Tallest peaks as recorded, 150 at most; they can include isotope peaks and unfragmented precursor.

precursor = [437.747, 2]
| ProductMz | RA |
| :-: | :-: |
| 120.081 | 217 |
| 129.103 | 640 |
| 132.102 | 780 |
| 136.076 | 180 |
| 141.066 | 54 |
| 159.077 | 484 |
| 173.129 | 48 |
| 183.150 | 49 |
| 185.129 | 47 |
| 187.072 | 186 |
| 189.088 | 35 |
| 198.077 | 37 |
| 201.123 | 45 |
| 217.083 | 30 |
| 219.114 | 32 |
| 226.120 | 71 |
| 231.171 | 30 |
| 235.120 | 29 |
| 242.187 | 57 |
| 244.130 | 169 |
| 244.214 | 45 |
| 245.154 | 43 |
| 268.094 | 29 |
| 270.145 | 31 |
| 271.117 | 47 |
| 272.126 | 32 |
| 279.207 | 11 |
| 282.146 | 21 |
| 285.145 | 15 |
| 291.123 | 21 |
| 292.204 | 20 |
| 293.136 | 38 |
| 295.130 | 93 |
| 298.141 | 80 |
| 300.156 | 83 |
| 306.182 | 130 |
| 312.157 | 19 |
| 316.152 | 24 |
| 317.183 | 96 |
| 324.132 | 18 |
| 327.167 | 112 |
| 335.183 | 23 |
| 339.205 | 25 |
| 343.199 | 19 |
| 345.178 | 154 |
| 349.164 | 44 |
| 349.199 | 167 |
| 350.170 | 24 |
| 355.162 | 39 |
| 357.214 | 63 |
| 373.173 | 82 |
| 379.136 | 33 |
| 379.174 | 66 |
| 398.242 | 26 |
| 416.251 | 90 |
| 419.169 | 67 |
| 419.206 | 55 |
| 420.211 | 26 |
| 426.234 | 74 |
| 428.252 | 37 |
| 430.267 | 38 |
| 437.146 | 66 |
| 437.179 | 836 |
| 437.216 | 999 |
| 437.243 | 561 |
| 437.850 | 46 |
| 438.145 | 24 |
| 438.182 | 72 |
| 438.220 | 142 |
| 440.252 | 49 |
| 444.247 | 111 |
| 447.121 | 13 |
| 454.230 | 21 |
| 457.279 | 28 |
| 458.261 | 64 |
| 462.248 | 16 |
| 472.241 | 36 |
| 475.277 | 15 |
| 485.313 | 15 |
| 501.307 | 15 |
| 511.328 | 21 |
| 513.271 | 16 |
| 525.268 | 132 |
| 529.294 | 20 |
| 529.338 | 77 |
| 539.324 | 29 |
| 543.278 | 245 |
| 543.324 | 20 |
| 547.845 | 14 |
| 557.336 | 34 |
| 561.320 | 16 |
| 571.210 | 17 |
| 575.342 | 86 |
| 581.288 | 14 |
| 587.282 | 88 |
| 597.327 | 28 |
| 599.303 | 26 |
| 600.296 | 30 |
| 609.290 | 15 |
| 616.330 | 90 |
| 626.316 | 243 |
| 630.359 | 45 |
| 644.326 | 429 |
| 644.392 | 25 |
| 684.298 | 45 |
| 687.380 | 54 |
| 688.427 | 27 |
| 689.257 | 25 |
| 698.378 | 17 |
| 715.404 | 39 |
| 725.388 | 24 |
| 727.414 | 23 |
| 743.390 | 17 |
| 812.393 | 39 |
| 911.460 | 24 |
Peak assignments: 132.102 [y(1)], 159.077 [a(2)], 187.072 [b(2)], 231.171 [y(2)], 282.146 [b(3)-H2O], 298.141 [internal DTV-H2O], 300.156 [b(3)], 316.152 [internal DTV], 327.167 [internal KDT-H2O], 345.178 [internal KDT], 357.214 [internal IKD], 428.252 [b(4)], 444.247 [internal KDTV], 458.261 [internal IKDT], 525.268 [b(5)-H2O], 543.278 [b(5)], 557.336 [y(5)-H2O], 575.342 [y(5)], 616.330 [a(6)], 626.316 [b(6)-H2O], 644.326 [b(6)], 688.427 [y(6)], 715.404 [a(7)], 725.388 [b(7)-H2O], 743.390 [b(7)]
Proposed peptide: DAIKDTVL (99%)
Mods: none
Chemical formula: C38H67N9O14
Calculated mass: 873.4807 Da
Bonds covered: 6 of 7
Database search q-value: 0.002
Measured neutral mass: 873.479 Da

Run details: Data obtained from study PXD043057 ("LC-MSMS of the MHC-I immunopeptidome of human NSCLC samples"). Sample organism: Homo sapiens. Sample conditions: material: lung tumor tissue; clinical group: non-small cell lung carcinoma; extract: MHC class I immunoprecipitation (W6/32), eluted peptides. Undigested sample; no protease applied. Which instrument? orbitrap.